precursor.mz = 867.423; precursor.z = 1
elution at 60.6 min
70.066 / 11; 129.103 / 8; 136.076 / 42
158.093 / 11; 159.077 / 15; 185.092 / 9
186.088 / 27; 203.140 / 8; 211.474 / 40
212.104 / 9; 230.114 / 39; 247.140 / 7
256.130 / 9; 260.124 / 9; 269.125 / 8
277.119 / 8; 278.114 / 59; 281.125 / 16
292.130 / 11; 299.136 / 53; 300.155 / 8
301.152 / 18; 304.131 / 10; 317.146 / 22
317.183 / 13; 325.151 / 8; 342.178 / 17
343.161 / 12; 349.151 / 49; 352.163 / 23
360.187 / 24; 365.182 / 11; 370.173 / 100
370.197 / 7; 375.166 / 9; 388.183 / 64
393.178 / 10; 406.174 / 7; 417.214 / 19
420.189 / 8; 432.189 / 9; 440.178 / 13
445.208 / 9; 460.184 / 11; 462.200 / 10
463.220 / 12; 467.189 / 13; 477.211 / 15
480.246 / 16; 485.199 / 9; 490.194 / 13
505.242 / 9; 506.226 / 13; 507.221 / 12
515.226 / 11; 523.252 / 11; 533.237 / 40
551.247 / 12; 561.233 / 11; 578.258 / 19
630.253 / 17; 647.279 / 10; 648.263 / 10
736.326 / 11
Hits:
#1 SATGAYNAL: 98%
Calculated mass: 866.4134 Da
Intensity explained: 54%
Backbone bonds with an ion: 7 of 8
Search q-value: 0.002
Protein: Vacuolar protein sorting-associated protein 29 (VPS29, Q9UBQ0)
Location: 134-142
Precursor neutral mass: 866.416 Da
Marked peaks: 370.17 = b5-H2O, 388.18 = b5, 299.14 = b4-H2O, 349.15 = int. AYN, 136.08 = imm(Y), 533.24 = b6-H2O, 230.11 = int. ATG, 360.19 = a5, 317.15 = b4, 301.15 = int. ATGA, 480.25 = y4, 159.08 = b2, 317.18 = y3, 551.25 = b6, 463.22 = y4-NH3, 736.33 = b8, 292.13 = int. GAY, 523.25 = a6, 647.28 = b7-H2O, 648.26 = b7-NH3, 393.18 = int. TGAY, 212.10 = int. ATG-H2O, 260.12 = b3, 420.19 = int. AYNA, 203.14 = y2, 406.17 = int. GAYN

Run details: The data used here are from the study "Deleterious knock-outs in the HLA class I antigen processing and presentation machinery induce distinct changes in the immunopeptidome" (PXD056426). Species of origin: Homo sapiens. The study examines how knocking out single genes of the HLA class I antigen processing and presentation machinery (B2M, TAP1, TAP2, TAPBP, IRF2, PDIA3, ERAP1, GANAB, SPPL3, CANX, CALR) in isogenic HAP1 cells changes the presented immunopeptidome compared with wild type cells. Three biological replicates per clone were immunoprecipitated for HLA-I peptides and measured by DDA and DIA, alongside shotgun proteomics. Sample conditions: strain: HAP1; material: cultured cells; extract: HLA class I immunopeptides (W6/32 immunoprecipitation). Which protease was used? None; the peptides were measured undigested. Run on Q Exactive HF, fragmented with HCD.